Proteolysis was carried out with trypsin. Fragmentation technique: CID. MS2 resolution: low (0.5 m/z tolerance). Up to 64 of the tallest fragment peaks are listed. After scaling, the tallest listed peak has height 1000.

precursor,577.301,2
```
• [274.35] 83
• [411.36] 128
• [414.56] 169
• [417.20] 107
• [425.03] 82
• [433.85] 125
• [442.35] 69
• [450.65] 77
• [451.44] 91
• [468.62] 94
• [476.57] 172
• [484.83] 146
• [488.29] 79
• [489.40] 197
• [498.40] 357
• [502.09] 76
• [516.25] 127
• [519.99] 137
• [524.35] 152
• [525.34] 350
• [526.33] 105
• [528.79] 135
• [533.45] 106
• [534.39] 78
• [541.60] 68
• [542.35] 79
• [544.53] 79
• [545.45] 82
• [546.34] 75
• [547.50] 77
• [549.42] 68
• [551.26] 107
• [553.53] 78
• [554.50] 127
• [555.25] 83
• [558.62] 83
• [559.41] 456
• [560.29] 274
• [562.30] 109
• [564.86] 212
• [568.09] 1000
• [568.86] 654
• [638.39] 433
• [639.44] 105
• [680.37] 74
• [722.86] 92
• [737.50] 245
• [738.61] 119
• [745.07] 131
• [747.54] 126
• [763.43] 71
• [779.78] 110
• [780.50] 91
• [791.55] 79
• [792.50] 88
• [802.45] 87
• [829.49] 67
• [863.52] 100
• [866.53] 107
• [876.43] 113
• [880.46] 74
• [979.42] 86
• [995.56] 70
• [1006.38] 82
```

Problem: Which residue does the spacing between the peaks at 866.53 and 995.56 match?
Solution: Subtraction gives 129.03, which matches the residue mass of glutamate (E) (129.04).

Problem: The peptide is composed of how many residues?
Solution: 10 residues.

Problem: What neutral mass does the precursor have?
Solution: 1152.587 Da; that is (m/z − 1.00728) times 2.

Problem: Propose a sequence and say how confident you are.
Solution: SAEEVLNHVR
Confidence: firm

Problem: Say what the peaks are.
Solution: 274.35 [y2], 411.36 [y3], 525.34 [y4], 638.39 [y5], 737.50 [y6], 866.53 [y7], 433.85 [y7^2], 995.56 [y8], 498.40 [y8^2], 417.20 [b4], 516.25 [b5], 880.46 [b8], 979.42 [b9], 863.52 [b8-NH3], 488.29 [a5], 568.09 [precursor-H2O^2], 526.33 [y4 isotope], 639.44 [y5 isotope], 738.61 [y6 isotope]

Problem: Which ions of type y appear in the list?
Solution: y2, y3, y4, y5, y6, y7 and y8.

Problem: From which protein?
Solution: Acyl-CoA synthetase short-chain family member 3, mitochondrial (A0A8W8N0W1), residues 595 to 604; the same sequence is also encoded elsewhere (other genes: 4).

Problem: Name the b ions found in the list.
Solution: b4, b5, b8 and b9.